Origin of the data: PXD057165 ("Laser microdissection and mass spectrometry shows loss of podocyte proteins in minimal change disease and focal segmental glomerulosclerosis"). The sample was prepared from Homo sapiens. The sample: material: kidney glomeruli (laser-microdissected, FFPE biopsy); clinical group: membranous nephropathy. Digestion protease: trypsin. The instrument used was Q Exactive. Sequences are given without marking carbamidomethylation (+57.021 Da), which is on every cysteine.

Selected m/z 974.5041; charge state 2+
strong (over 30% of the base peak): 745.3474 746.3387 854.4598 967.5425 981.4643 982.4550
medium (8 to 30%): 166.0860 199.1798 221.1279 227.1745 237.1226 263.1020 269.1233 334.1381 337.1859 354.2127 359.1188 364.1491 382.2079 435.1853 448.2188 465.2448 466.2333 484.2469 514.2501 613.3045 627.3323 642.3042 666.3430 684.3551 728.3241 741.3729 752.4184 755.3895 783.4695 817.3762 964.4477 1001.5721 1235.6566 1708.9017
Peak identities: 166.0860 [y1 +F], 237.1226 [y2 +A], 981.4643 [y9], 227.1745 [b2 +IL], 684.3551 [b6], 854.4598 [b8 +LG], 967.5425 [b9 +L], 1235.6566 [b12 +PNG], 334.1381 [y3-H2O], 666.3430 [b6-H2O], 199.1798 [a2], 269.1233 [internal-PNG], 359.1188 [internal-QDD], 364.1491 [internal-TFD], 382.2079 [internal-GLPN], 435.1853 [internal-TFDA]
Best hit: ILVQDDLGLPNGLTFDAF - fairly high
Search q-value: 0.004 | Protein match: Nidogen-1 (NID1, P14543) | Location: 1102-1119 | Peptide ends: one end was not made by the enzyme